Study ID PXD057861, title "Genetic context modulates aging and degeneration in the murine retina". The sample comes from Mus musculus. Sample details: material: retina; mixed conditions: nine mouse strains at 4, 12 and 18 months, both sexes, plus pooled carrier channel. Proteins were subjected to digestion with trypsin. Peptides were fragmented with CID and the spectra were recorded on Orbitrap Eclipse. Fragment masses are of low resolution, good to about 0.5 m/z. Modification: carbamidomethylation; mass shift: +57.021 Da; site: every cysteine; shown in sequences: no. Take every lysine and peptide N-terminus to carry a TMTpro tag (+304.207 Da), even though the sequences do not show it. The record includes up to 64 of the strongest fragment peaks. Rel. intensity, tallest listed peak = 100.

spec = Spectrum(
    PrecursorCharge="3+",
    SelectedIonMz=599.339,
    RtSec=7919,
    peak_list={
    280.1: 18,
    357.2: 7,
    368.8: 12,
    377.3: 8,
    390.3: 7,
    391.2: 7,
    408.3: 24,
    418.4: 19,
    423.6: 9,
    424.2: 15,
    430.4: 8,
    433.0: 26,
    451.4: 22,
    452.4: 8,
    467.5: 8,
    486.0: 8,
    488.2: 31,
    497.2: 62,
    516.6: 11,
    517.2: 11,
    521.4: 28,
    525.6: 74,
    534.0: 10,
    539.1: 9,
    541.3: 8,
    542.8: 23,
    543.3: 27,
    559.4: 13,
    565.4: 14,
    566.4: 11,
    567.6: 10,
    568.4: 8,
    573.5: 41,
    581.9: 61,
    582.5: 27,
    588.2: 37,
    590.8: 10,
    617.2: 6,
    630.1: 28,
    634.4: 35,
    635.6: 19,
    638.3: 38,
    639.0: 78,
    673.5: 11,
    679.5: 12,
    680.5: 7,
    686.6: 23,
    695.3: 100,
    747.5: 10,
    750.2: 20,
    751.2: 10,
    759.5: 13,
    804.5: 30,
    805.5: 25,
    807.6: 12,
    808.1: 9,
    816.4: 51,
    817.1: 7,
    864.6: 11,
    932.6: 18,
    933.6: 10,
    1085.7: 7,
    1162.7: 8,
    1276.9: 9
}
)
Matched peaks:
280.1 → y2+
408.3 → y3+
418.4 → b1+
433.0 → b5++
488.2 → b6-H2O++
497.2 → b6++
521.4 → y4+
525.6 → b7++
565.4 → b2+
581.9 → b8++
634.4 → y5+
638.3 → b9++
679.5 → b3+
680.5 → b3+ 13C
695.3 → b10++
747.5 → y6+
750.2 → b11-H2O++
804.5 → y7+
816.4 → b12++
864.6 → b5+
932.6 → y8+
933.6 → y8+ 13C
1162.7 → b8+
First choice: LFNGQQGIIIQNF [strong]
Modifications: only the fixed ones; Formula: C77[13C]7H131N19[15N]2O22; Share of listed intensity explained: 53%; Bond coverage: 11 of 12; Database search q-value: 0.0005; Protein match: Neuronal growth regulator 1 (Negr1, Q80Z24); Taxon: Mus musculus; Specificity: one end was not made by the enzyme; Order not fixed by the main ion series: G4-Q5